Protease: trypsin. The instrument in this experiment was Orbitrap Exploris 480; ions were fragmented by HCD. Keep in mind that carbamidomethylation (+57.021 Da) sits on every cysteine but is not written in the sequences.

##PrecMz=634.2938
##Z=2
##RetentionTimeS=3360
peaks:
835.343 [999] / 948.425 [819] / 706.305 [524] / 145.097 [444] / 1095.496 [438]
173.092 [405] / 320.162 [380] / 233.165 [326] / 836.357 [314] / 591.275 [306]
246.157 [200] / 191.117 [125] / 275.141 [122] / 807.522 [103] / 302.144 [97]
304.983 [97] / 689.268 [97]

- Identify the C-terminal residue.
  Arginine, written R.

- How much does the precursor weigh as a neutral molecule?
  Neutral mass: 1266.573 Da; formula: (m/z − 1.00728) × 2.

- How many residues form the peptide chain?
  Its length is 11 residues.

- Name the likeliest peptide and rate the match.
  1) TAFLEDSEEAR 99%

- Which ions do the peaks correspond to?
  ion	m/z
a2	145.097
b2	173.092
y2	246.157
b3	320.162
y5	591.275
y6-NH3	689.268
y6	706.305
y7	835.343
y8	948.425
y9	1095.496

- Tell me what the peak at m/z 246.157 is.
  m/z 246.157 = y2; the last 2 residues (AR), charge 1+.

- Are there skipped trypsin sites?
  No missed cleavages.

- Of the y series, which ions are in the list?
  y2, y5, y6, y7, y8 and y9.